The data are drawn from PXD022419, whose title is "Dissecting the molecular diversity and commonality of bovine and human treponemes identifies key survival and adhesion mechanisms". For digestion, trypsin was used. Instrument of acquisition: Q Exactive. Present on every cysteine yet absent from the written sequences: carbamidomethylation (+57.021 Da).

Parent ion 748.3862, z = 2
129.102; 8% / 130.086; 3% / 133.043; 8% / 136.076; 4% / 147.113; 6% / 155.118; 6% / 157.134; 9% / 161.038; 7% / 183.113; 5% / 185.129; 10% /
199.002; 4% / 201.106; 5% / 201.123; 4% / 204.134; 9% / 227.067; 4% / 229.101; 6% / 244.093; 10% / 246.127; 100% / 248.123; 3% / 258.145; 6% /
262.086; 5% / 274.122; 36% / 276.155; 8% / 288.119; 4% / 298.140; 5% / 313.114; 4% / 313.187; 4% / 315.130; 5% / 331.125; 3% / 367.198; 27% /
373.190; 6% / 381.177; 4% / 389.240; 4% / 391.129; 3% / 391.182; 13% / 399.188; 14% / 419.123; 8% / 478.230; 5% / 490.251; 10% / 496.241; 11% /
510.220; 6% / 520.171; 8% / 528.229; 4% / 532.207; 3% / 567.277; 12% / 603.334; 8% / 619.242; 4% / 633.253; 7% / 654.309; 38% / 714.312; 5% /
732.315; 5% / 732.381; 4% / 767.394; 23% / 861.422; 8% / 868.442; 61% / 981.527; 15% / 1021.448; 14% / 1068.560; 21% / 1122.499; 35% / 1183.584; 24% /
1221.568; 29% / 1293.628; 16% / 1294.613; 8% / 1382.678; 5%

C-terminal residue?
The residue is lysine (K).

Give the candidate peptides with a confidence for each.
IAQDSITLSAEYGK, secure, 99%

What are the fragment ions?
129.102 y1-H2O, 130.086 y1-NH3, 136.076 Y immonium, 147.113 y1, 157.134 a2, 183.113 int. SI-H2O, 185.129 b2, 201.123 int. SI, 204.134 y2, 244.093 int. QD, 288.119 int. SAE, 313.114 int. QDS-H2O, 313.187 b3, 315.130 int. AQD, 331.125 int. QDS, 367.198 y3, 478.230 y4-H2O, 496.241 y4, 567.277 y5, 654.309 y6, 767.394 y7, 868.442 y8, 981.527 y9, 1068.560 y10, 1183.584 y11, 1293.628 y12-H2O, 1294.613 y12-NH3, 1382.678 y13
Probable second peptide in the scan: CIVTCEELVDEK, charge 2, m/z 747.85; its peaks: 274.122 b2, 276.155 y2, 373.190 b3, 391.182 y3, 490.251 y4, 603.334 y5, 732.381 y6, 861.422 y7, 1021.448 y8, 1122.499 y9, 1221.568 y10